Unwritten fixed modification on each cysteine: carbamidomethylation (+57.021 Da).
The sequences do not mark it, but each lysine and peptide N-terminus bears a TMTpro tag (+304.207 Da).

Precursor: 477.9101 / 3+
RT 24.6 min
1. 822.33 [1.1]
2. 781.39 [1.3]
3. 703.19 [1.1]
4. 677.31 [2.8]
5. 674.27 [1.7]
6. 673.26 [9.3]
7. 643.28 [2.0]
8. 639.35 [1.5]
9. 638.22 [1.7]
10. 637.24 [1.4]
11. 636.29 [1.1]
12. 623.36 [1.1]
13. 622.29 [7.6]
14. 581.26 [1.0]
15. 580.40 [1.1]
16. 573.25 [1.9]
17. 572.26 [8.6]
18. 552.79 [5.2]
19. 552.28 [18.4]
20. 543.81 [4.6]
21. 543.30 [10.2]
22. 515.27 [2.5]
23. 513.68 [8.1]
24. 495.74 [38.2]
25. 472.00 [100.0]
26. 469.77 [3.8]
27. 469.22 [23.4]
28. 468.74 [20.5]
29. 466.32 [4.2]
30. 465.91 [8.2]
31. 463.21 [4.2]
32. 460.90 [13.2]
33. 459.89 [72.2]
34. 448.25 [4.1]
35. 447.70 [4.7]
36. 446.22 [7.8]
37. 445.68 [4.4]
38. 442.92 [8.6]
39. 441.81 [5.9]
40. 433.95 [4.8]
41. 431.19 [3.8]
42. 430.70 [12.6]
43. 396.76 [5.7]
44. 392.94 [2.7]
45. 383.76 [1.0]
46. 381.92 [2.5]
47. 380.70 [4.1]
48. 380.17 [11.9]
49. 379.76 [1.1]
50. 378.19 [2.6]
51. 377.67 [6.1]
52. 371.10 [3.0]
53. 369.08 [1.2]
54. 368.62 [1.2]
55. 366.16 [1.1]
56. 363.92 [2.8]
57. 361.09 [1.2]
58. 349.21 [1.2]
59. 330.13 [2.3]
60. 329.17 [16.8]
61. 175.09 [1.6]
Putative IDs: {"TSEHTGADGPR": "99%"}
Modifications: only the fixed ones
Chemical formula: C52[13C]7H95N17[15N]2O22
Calculated mass: 1430.7075 Da
Explained intensity: 42%
Bonds covered: 6 of 10
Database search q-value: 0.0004
Protein: D-beta-hydroxybutyrate dehydrogenase (KY5_6970, A0A291QK91)
Organism: Streptomyces formicae
Observed mass: 1430.708 Da
Order not shown by the fragments: S2-E3, A7-D8, G9-R11
Annotation:
1. 822.33 [1.1] <unknown>
2. 781.39 [1.3] <unknown>
3. 703.19 [1.1] <unknown>
4. 677.31 [2.8] <unknown>
5. 674.27 [1.7] <y7 isotope>
6. 673.26 [9.3] <y7>
7. 643.28 [2.0] <unknown>
8. 639.35 [1.5] <unknown>
9. 638.22 [1.7] <unknown>
10. 637.24 [1.4] <unknown>
11. 636.29 [1.1] <unknown>
12. 623.36 [1.1] <b3 isotope>
13. 622.29 [7.6] <b3>
14. 581.26 [1.0] <unknown>
15. 580.40 [1.1] <unknown>
16. 573.25 [1.9] <y6 isotope>
17. 572.26 [8.6] <y6>
18. 552.79 [5.2] <unknown>
19. 552.28 [18.4] <b8(2+)>
20. 543.81 [4.6] <unknown>
21. 543.30 [10.2] <b8-18(2+)>
22. 515.27 [2.5] <y5>
23. 513.68 [8.1] <y10(2+)>
24. 495.74 [38.2] <unknown>
25. 472.00 [100.0] <precursor-18(3+)>
26. 469.77 [3.8] <unknown>
27. 469.22 [23.4] <unknown>
28. 468.74 [20.5] <unknown>
29. 466.32 [4.2] <unknown>
30. 465.91 [8.2] <unknown>
31. 463.21 [4.2] <unknown>
32. 460.90 [13.2] <unknown>
33. 459.89 [72.2] <unknown>
34. 448.25 [4.1] <unknown>
35. 447.70 [4.7] <unknown>
36. 446.22 [7.8] <unknown>
37. 445.68 [4.4] <unknown>
38. 442.92 [8.6] <unknown>
39. 441.81 [5.9] <unknown>
40. 433.95 [4.8] <unknown>
41. 431.19 [3.8] <unknown>
42. 430.70 [12.6] <b5(2+)>
43. 396.76 [5.7] <unknown>
44. 392.94 [2.7] <unknown>
45. 383.76 [1.0] <unknown>
46. 381.92 [2.5] <unknown>
47. 380.70 [4.1] <unknown>
48. 380.17 [11.9] <b4(2+)>
49. 379.76 [1.1] <unknown>
50. 378.19 [2.6] <a1>
51. 377.67 [6.1] <unknown>
52. 371.10 [3.0] <unknown>
53. 369.08 [1.2] <unknown>
54. 368.62 [1.2] <unknown>
55. 366.16 [1.1] <unknown>
56. 363.92 [2.8] <unknown>
57. 361.09 [1.2] <unknown>
58. 349.21 [1.2] <unknown>
59. 330.13 [2.3] <unknown>
60. 329.17 [16.8] <y3>
61. 175.09 [1.6] <unknown>

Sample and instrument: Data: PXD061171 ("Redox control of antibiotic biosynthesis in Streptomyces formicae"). The specimen is from Streptomyces formicae. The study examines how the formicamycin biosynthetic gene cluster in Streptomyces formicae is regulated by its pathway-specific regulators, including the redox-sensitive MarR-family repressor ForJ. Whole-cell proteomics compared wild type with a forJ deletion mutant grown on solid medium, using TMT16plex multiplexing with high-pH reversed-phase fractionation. Conditions of this sample: material: whole-cell biomass; medium: SFM agar; time: 5 days growth. Enzyme: trypsin. The measurements used Orbitrap Eclipse as the mass spectrometer and CID for fragmentation. MS2 resolution: low (0.5 m/z tolerance).